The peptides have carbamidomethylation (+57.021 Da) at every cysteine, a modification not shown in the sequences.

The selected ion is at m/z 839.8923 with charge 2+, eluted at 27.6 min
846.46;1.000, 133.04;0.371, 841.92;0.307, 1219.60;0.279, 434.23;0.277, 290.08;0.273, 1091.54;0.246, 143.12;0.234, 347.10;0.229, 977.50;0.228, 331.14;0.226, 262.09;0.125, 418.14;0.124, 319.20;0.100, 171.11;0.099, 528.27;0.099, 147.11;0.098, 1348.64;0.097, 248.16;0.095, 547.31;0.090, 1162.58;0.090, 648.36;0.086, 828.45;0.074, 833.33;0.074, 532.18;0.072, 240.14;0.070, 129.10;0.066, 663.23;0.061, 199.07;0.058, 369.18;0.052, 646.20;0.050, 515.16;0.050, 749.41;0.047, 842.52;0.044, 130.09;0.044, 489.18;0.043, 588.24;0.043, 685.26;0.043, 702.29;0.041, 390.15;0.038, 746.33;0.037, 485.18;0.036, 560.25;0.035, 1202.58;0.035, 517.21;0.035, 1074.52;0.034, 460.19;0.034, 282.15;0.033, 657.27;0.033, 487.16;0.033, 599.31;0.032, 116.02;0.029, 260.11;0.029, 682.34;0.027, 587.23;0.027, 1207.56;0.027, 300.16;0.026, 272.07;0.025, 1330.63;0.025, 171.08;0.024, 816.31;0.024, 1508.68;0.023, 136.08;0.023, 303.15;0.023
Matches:
  AVCEGANMPTTIDATK [high]
Modifications: only the fixed ones | Elemental formula: C68H115N19O26S2 | Mass error: -0.1 ppm | Share of listed intensity explained: 83% | Backbone bonds with an ion: 14 of 15 | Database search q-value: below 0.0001
Interpreted peaks:
  846.46 y8
  133.04 imm. C(cam)
  1219.60 y12
  434.23 y4
  290.08 int CE
  1091.54 y10
  143.12 a2
  347.10 int CEG
  977.50 y9
  331.14 b3
  262.09 int CE-CO
  418.14 int CEGA
  319.20 y3
  171.11 b2
  528.27 int PTTID
  147.11 y1
  1348.64 y13
  248.16 y2
  547.31 y5
  1162.58 y11
  648.36 y6
  828.45 y8-H2O
  833.33 b8
  129.10 y1-H2O
  749.41 y7
  130.09 y1-NH3
  588.24 b6
  685.26 b7-NH3
  702.29 b7
  746.33 y14-NH3++
  560.25 a6
  1202.58 y12-NH3
  517.21 b5
  1074.52 y10-NH3
  460.19 b4
  282.15 int PTT-H2O
  599.31 int PTTIDA
  260.11 int VC
  300.16 int PTT
  272.07 int CE-H2O
  1330.63 y13-H2O
  816.31 b8-NH3
  1508.68 y14
  303.15 a3

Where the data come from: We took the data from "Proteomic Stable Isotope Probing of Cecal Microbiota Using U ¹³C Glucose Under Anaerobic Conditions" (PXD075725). The protein sample was treated with trypsin for digestion. Which instrument and fragmentation? Orbitrap Fusion Lumos and HCD.